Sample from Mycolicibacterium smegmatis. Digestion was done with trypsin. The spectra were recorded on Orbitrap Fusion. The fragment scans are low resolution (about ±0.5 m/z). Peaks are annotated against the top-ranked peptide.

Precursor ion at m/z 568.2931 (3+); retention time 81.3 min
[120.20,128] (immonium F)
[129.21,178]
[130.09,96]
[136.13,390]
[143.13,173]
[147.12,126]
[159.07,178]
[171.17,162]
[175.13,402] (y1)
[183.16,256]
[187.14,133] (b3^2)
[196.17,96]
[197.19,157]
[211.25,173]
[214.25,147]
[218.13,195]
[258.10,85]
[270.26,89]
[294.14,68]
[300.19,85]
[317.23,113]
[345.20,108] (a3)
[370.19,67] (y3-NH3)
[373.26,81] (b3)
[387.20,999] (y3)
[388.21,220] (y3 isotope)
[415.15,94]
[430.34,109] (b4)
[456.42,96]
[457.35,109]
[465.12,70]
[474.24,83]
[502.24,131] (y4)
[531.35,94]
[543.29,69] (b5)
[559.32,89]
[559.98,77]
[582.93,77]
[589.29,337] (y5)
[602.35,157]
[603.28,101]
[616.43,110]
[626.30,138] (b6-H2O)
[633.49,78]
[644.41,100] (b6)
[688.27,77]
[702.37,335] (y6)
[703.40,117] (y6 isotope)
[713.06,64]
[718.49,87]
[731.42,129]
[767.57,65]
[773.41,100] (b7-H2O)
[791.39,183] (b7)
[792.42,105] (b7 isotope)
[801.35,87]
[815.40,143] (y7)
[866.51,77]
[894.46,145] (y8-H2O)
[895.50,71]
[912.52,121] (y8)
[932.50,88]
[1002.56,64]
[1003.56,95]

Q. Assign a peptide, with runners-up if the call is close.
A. DKEGLTFPLLSDPDR (0.99)

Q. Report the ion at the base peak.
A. You are looking at y3 at m/z 387.20, which corresponds to the last 3 residues (PDR), charge 1+.

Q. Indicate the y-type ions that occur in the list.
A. y1, y3, y4, y5, y6, y7 and y8.

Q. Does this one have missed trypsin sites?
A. 1 left uncut: after K2.